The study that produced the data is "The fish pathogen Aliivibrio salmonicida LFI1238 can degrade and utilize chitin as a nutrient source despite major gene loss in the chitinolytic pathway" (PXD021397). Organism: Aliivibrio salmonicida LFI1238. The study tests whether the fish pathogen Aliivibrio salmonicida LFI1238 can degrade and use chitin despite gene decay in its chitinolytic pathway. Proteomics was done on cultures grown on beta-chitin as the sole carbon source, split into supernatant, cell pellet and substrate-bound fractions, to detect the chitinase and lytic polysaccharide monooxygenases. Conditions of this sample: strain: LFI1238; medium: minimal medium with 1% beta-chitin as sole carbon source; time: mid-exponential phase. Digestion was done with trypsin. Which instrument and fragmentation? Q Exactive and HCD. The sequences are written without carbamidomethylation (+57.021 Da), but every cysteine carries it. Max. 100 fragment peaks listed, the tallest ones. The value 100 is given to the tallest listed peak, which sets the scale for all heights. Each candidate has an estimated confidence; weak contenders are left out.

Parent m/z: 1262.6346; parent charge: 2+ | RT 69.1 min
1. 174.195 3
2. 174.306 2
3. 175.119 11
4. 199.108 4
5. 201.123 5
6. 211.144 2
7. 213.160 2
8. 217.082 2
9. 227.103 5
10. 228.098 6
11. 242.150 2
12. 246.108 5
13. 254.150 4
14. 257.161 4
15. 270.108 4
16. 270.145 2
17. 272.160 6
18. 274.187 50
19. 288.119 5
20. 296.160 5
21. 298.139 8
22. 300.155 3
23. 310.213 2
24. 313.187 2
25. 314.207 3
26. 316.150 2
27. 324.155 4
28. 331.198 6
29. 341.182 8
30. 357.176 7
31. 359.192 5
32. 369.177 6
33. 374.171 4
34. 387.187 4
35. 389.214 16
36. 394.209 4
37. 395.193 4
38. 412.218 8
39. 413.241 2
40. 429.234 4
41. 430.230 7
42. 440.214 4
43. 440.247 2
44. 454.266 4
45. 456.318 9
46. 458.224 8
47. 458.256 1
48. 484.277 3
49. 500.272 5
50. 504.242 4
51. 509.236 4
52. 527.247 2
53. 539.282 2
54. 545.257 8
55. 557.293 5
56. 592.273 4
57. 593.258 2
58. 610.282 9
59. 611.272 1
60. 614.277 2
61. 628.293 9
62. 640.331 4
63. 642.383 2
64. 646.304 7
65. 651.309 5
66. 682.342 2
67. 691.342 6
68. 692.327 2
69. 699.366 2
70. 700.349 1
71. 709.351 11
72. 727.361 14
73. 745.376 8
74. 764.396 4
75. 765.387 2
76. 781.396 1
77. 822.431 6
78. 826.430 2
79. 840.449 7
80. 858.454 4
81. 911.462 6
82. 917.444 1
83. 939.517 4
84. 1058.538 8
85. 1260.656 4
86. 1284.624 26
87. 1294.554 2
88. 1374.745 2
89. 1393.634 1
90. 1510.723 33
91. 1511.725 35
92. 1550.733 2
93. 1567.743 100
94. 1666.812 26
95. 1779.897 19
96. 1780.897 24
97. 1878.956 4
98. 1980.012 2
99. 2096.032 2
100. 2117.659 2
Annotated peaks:
ion	m/z
y1 +R	175.119
y2 +V	274.187
y3 +D	389.214
y4 +D	504.242
y5 +F	651.309
y6 +L	764.396
y7 +F	911.462
y8 +F	1058.538
y10 +PE	1284.624
y12 +PE	1510.723
y13 +G	1567.743
y14 +V	1666.812
y15 +L	1779.897
y16 +V	1878.956
y17 +T	1980.012
b3 +STG	246.108
b4 +L	359.192
b5 +A	430.230
b6 +D	545.257
b7 +T	646.304
b8 +V	745.376
b9 +L	858.454
y2-NH3	257.161
b3-H2O	228.098
b4-H2O	341.182
b5-H2O	412.218
b6-H2O	527.247
b7-H2O	628.293
b8-H2O	727.361
b9-H2O	840.449
b10-H2O	939.517
a4	331.198
internal PE-CO	199.108
internal TV	201.123
internal VL	213.160
internal DT	217.082
internal PE	227.103
internal GLA	242.150
internal VGP	254.150
internal ADT-H2O	270.108
internal TGL	272.160
internal ADT	288.119
internal DTV-H2O	298.139
internal LAD	300.155
internal TVL	314.207
internal DTV	316.150
internal PEP	324.155
internal GLAD	357.176
internal PEF	374.171
internal ADTV	387.187
internal DTVL	429.234
internal PEFFLF	781.396
y12 M+1	1511.725
y15 M+1	1780.897
Proposed sequence: STGLADTVLVGPEPEFFLFDDVR
Confidence: confident
Runners-up: none close
Modifications: none; Molecular formula: C116H174N26O37; Calculated mass: 2523.2533 Da; Explained intensity: 79%; Cleavages seen: 18 of 22; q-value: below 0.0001; Taxon: Aliivibrio salmonicida; Neutral mass: 2523.255 Da; Order taken from the database: S1-G3, P12-E13, P14-E15